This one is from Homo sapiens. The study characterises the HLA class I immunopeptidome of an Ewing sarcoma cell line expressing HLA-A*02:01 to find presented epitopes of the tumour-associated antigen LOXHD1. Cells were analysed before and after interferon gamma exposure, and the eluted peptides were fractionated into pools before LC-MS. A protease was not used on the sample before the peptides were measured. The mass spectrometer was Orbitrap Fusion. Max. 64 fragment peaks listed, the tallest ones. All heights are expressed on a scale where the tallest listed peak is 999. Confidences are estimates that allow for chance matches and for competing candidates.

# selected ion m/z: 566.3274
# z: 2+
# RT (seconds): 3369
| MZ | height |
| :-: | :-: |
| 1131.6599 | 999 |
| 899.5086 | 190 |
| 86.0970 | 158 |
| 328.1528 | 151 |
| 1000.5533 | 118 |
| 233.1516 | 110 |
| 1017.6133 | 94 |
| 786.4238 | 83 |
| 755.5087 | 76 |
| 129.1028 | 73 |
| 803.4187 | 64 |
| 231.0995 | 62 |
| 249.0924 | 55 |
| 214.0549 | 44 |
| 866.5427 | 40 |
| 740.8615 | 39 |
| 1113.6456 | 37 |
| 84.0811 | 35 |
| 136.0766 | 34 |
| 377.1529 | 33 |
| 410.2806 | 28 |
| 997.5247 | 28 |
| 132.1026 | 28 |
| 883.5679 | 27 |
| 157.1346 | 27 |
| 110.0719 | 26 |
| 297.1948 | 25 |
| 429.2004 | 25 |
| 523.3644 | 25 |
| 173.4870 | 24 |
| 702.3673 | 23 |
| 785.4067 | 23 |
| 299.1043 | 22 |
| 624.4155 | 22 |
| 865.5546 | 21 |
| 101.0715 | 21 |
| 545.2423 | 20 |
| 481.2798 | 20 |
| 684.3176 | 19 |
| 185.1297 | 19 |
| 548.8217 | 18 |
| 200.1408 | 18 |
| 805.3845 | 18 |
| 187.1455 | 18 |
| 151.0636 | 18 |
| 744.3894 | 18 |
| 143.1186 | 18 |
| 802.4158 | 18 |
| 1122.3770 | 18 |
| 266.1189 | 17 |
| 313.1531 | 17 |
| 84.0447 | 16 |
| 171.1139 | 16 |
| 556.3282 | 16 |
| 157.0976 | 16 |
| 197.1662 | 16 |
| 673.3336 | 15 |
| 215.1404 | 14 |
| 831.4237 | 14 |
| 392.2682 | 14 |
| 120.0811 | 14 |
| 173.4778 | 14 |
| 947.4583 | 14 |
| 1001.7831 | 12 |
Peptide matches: {"TM[+15.9949]QPAKIITI": 0.99}
Modified residues: oxidation on M2
Molecular formula: C50H90N12O15S
Error: +2.9 ppm
Matched intensity: 65%
Bonds covered: 7 of 9
Source protein: ETS-related transcription factor Elf-2 (ELF2, Q15723)
Position in protein: 453-462
Taxon: Homo sapiens
Observed mass: 1130.640 Da
Explained peaks: 1131.66 [precursor] | 899.51 [b8] | 86.10 [immonium L/I] | 1000.55 [b9] | 233.15 [y2] | 786.42 [b7] | 755.51 [y7] | 249.09 [b2] | 866.54 [y8-NH3] | 84.08 [immonium K-NH3] | 377.15 [b3] | 410.28 [int(PAKI)] | 132.10 [y1] | 883.57 [y8] | 297.19 [int(PAK)] | 523.36 [int(PAKII)] | 624.42 [int(PAKIIT)] | 865.55 [y8-H2O] | 101.07 [immonium Q] | 545.24 [b5] | 313.15 [b3-CH4SO] | 84.04 [immonium Q-NH3] | 673.33 [b6] | 215.14 [y2-H2O]
Probable co-eluting peptide: AVGGPVGYTPPD (2+), giving 171.11 [b2] | 231.10 [y2] | 328.15 [y3] | 429.20 [y4] | 481.28 [b6] | 802.42 [b9]